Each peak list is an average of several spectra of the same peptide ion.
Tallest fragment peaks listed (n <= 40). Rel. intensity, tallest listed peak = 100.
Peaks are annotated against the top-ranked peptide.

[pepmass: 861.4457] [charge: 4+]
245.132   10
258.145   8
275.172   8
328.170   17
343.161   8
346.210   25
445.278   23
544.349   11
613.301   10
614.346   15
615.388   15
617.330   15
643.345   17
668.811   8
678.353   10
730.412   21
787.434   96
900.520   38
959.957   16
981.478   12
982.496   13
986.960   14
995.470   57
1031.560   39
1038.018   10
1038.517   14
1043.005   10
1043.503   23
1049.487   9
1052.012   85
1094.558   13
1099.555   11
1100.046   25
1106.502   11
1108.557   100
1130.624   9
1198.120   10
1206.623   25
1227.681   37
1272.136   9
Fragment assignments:
y2	275.172
y3	346.210
y4	445.278
y5	544.349
y6	615.388
y7	730.412
y8	787.434
y9	900.520
y10	1031.560
y11	1130.624
y12	1227.681
y12^2	614.346
b9	1049.487
b10	1106.502
b18^2	959.957
b19^2	995.470
b20^2	1052.012
b21^2	1108.557
b23^2	1206.623
b24^2	1272.136
b32^3	1099.555
y2-NH3	258.145
b12-H2O^2	668.811
b19-NH3^2	986.960
b20-H2O^2	1043.005
b20-NH3^2	1043.503
b21-NH3^2	1100.046
int(ML)	245.132
int(PVM)	328.170
int(GDAV)	343.161
int(PVMLGD)	613.301
Best hit: QFREQMSAAGFTLAGADHAIIPVMLGDAVVAQK (confidence 0.99)
Elemental formula: C152H244N42O45S2
Explained intensity: 88%
Backbone bonds with an ion: 17 of 32
Protein: 2-amino-3-ketobutyrate coenzyme A ligase (kbl, P0AB77)
Position in protein: 308-340
Protein's organism: Escherichia coli

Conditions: This one is from Escherichia coli. Fragmentation by HCD.